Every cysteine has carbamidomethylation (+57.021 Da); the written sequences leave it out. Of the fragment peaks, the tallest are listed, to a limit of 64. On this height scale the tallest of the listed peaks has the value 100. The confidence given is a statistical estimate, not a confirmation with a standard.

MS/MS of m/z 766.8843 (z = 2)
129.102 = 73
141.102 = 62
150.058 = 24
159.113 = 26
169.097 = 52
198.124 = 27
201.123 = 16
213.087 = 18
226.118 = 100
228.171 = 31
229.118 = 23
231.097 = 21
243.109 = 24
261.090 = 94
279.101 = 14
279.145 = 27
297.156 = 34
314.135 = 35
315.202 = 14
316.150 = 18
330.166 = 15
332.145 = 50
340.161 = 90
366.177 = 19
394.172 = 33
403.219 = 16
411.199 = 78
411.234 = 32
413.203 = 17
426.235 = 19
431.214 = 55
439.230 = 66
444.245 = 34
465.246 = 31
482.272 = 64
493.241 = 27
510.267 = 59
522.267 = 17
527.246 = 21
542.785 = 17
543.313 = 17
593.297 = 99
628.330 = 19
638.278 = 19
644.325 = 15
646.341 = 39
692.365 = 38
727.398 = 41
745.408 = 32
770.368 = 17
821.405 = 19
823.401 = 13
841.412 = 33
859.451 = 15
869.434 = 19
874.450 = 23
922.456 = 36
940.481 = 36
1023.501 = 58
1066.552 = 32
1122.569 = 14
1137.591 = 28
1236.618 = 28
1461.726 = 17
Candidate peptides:
* APQNVTTEVKSVEM 99%
Chemical formula: C64H109N17O24S | Calculated monoisotopic mass: 1531.7552 Da | Error: -0.8 ppm | Matched intensity: 74% | Bond coverage: 11 of 13 | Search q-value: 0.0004 | Protein: Elongation factor 1-alpha (eef-1A.1, P53013) | Location: 281-294 | Taxon: Caenorhabditis elegans | Specificity: one end was not made by the enzyme
Marked peaks: 141.10 [a2], 150.06 [y1], 169.10 [b2], 198.12 [int. PQ-CO], 201.12 [int. VT], 213.09 [int. TE-H2O], 226.12 [int. PQ], 228.17 [int. VK], 229.12 [int. EV], 231.10 [int. TE], 243.11 [int. QN], 261.09 [y2-H2O], 279.10 [y2], 279.15 [b3-H2O], 297.16 [b3], 314.14 [int. TTE-H2O], 315.20 [int. VKS], 316.15 [int. SVE], 330.17 [int. TEV], 332.15 [int. TTE], 340.16 [int. PQN], 394.17 [b4-NH3], 411.20 [b4], 431.21 [int. VTTE], 439.23 [int. PQNV], 444.25 [int. EVKS], 482.27 [a5], 493.24 [b5-NH3], 510.27 [b5], 593.30 [y5], 692.37 [y6], 821.41 [y7], 823.40 [b8-H2O], 841.41 [b8], 922.46 [y8], 940.48 [b9], 1023.50 [y9], 1122.57 [y10], 1137.59 [b11-H2O], 1236.62 [y11], 1461.73 [y13]

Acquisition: The origin of the sample is Caenorhabditis elegans. Conditions of this sample: strain: syp-4::ha(ie29); gfp::cosa-1(meIs8); genotype: HA-tagged SYP-4, GFP-tagged COSA-1; material: meiotic nuclei from germline; time: young adult (48 hours after L1); medium: peptone-enriched nematode growth medium with E. coli OP50; treatment: bait: anti-HA antibody (SYP-4::HA); extract: anti-HA immunoprecipitation, in-gel digestion. enzyme=chymotrypsin.